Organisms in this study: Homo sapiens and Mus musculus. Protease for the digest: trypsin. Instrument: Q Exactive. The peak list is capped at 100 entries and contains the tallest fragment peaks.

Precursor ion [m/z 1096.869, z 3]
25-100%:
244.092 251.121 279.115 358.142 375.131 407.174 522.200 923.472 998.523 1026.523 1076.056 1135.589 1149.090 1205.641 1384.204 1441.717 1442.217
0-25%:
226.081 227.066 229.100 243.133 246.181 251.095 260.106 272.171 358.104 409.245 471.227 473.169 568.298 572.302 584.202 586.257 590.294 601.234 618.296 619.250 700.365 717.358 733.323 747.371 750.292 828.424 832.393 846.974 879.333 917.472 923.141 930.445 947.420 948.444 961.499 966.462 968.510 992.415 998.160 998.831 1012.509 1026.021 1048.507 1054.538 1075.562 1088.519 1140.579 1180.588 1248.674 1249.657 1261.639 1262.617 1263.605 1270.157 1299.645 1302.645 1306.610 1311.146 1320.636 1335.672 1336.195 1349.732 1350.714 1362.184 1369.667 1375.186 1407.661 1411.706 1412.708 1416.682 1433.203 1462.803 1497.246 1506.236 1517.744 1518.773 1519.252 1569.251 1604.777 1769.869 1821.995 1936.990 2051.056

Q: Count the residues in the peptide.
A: The peptide has 27 residues.

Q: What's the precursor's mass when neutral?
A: It comes to 3287.585 Da, via (m/z − 1.00728) × 3.

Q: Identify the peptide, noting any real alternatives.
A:
1. FMQDPMEIFVDDETKLTLHGLQQYYVK, 99%

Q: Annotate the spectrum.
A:
m/z 251.121: a2
m/z 1384.204: y23^2+
m/z 1442.217: y24^2+ M+1
m/z 244.092: int QD
m/z 1149.090: y19^2+
m/z 998.523: y8
m/z 279.115: b2
m/z 522.200: b4
m/z 1205.641: y20^2+
m/z 1135.589: y9
m/z 358.142: int PME
m/z 1441.717: y24^2+
m/z 375.131: int MQD
m/z 1076.056: y18^2+ M+1
m/z 1026.523: y17^2+ M+1
m/z 407.174: b3
m/z 1349.732: y11
m/z 1270.157: y21^2+
m/z 1497.246: y25-17^2+
m/z 1075.562: y18^2+
m/z 1026.021: y17^2+
m/z 409.245: y3
m/z 1261.639: y21-17^2+
m/z 1462.803: y12
m/z 1248.674: y10
m/z 473.169: int DPME
m/z 471.227: int PMEI
m/z 1335.672: y22^2+
m/z 828.424: y6
m/z 1375.186: y23-18^2+
m/z 968.510: y16^2+
m/z 1140.579: y19-17^2+
m/z 879.333: b7
m/z 229.100: int PM
m/z 572.302: y4
m/z 618.296: int PMEIF
m/z 2051.056: y17
m/z 1433.203: y24-17^2+
m/z 700.365: y5
m/z 717.358: int PMEIFV
m/z 750.292: b6
m/z 619.250: b5
m/z 260.106: int MQ
m/z 246.181: y2
m/z 601.234: b5-18
m/z 992.415: b8
m/z 568.298: y9^2+
m/z 243.133: int EI